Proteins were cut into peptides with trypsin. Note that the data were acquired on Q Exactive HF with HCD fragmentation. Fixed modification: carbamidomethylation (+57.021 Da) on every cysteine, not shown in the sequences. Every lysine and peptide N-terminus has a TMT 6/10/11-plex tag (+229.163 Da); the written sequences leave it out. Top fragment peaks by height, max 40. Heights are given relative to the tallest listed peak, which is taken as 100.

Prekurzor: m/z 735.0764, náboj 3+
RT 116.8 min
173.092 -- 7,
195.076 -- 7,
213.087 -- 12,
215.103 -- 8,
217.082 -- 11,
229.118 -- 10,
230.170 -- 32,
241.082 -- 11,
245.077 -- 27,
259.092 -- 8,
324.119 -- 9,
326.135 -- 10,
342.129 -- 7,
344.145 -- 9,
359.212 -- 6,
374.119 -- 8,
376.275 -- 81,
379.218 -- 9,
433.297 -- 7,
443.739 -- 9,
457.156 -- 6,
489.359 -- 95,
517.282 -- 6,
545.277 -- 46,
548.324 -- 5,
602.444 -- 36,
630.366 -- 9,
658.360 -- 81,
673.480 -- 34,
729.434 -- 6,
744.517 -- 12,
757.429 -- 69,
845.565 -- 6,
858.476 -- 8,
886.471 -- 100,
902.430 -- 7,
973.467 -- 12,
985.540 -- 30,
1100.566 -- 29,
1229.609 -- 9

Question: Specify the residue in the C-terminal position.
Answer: Lysine, symbol K.

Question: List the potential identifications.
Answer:
* EGEIVEVDEETAAILK: 0.99

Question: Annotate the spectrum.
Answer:
  376.275 y1 +K
  489.359 y2 +L
  602.444 y3 +I
  673.480 y4 +A
  744.517 y5 +A
  845.565 y6 +T
  359.212 b1 +E
  545.277 b3 +GE
  658.360 b4 +I
  757.429 b5 +V
  886.471 b6 +E
  985.540 b7 +V
  1100.566 b8 +D
  1229.609 b9 +E
  517.282 a3
  630.366 a4
  729.434 a5
  858.476 a6
  173.092 int TA
  215.103 int VD
  217.082 int DE-CO
  229.118 int VE
  241.082 int EE-H2O
  245.077 int DE
  259.092 int EE
  326.135 int EVD-H2O
  344.145 int EVD
  374.119 int DEE
  230.170 tag ion

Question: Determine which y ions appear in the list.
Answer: y1, y2, y3, y4, y5 and y6.

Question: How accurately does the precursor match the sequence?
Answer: Since the calculated m/z is 735.0752, the error works out to +1.7 ppm.